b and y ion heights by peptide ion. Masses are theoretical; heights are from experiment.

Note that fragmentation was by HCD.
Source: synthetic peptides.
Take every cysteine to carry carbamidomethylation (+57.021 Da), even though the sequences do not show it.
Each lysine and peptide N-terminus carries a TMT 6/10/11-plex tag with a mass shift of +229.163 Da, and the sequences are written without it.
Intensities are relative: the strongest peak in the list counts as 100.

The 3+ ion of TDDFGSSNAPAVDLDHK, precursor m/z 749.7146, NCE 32
257.171	35	y2++
314.684	15	y3++
331.218	3	b1
371.226	19	y4++
376.276	50	y1
428.740	24	y5++
446.245	14	b2
478.274	24	y6++
513.335	100	y2
513.793	6	y7++
561.272	41	b3
562.319	83	y8++
597.838	12	y9++
628.362	45	y3
654.859	2	y10++
698.375	2	y11++
708.340	19	b4
741.446	27	y4
741.891	1	y12++
765.362	32	b5
770.402	1	y13++
843.936	3	y14++
852.394	24	b6
856.473	51	y5
901.450	1	y15++
936.434	2	b16++
939.426	24	b7
955.541	19	y6
1026.578	15	y7
1053.469	43	b8
1123.631	48	y8
1194.668	3	y9
1292.596	7	b11
1391.664	2	b12
1506.691	5	b13
1734.802	3	b15

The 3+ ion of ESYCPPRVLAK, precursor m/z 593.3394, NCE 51
359.213	59	b1
376.276	38	y1
446.245	100	b2
447.313	41	y2
456.813	1	y6++
505.340	4	y7++
560.276	4	b7++
560.397	29	y3
609.308	65	b3
659.465	14	y4
769.339	42	b4
866.392	1	b5
912.619	1	y6
963.444	2	b6
1009.672	1	y7
1218.614	2	b8

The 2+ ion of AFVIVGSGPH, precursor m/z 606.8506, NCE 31
156.077	55	y1
253.130	100	y2
301.207	24	b1
310.151	53	y3
397.183	28	y4
448.276	23	b2
454.204	51	y5
547.344	59	b3
553.273	22	y6
660.428	77	b4
666.357	9	y7
759.497	39	b5
765.425	4	y8
816.518	23	b6
903.550	19	b7
912.494	6	y9
960.572	38	b8

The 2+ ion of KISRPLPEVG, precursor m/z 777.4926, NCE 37
175.108	8	y2
401.203	60	y4
514.287	10	y5
520.853	16	b5++
577.395	21	b6++
587.428	48	b1
625.921	12	b7++
690.442	100	b8++
700.512	9	b2
739.977	17	b9++
787.544	15	b3
854.473	11	y8
967.557	26	y9